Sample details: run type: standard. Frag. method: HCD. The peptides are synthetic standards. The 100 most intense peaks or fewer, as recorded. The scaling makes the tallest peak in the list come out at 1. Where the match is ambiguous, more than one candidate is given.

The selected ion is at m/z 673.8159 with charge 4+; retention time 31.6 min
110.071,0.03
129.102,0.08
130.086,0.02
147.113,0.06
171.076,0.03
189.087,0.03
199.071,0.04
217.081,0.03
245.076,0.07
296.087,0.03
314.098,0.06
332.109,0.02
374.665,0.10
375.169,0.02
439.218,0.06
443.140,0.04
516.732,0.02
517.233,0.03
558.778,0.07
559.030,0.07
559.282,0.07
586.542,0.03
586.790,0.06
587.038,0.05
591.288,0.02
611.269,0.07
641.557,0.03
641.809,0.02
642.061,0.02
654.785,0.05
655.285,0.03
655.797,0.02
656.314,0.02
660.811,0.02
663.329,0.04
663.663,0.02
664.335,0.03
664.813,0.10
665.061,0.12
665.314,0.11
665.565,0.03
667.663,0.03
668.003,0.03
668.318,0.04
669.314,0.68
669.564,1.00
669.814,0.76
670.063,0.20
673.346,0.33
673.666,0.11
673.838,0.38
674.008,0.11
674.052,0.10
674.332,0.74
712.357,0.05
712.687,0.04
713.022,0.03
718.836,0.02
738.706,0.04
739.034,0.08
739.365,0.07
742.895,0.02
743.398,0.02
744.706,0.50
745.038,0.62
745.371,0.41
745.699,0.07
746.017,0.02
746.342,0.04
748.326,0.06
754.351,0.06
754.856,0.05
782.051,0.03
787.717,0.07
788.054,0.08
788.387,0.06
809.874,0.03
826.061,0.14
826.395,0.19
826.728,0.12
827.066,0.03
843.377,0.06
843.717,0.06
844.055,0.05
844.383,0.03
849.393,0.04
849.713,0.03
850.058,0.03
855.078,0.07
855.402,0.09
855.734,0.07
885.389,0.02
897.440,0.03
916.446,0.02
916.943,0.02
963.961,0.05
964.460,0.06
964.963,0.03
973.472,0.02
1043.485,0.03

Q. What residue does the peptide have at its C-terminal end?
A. Residue: lysine (K).

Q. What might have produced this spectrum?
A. ESDEPFRPVQAKFEFHHGDYEK
Confidence in the match: high, 99%

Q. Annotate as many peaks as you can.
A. 110.071: imm(H), 129.102: y1-H2O, 130.086: y1-NH3, 147.113: y1, 189.087: a2, 199.071: b2-H2O, 217.081: b2, 245.076: int DE, 314.098: b3-H2O, 332.109: b3, 374.665: y6++, 375.169: y6++ 13C, 439.218: y3, 443.140: b4-H2O, 516.732: y8++, 517.233: y8++ 13C, 611.269: y5, 641.557: y21++++, 641.809: y21++++ 13C, 642.061: y21++++ 13C2, 654.785: y10++, 655.285: y10++ 13C, 663.329: y16+++, 663.663: y16+++ 13C, 669.314: prec-H2O++++, 669.564: prec-NH3++++, 669.814: prec-NH3++++ 13C, 670.063: prec-NH3++++ 13C2, 712.357: y17+++, 712.687: y17+++ 13C, 713.022: y17+++ 13C2, 718.836: y11++, 744.706: y18+++, 745.038: y18+++ 13C, 745.371: y18+++ 13C2, 745.699: y18+++ 13C3, 748.326: y6, 754.351: y12++, 754.856: y12++ 13C, 787.717: y19+++, 788.054: y19+++ 13C, 788.387: y19+++ 13C2, 809.874: y13-NH3++, 826.061: y20+++, 826.395: y20+++ 13C, 826.728: y20+++ 13C2, 827.066: y20+++ 13C3, 843.377: b7-H2O, 844.383: b7-H2O 13C, 849.393: b21+++, 855.078: y21+++, 885.389: y7, 916.446: y15++, 916.943: y15++ 13C, 963.961: b16-H2O++, 964.460: b16-H2O++ 13C, 964.963: b16-H2O++ 13C2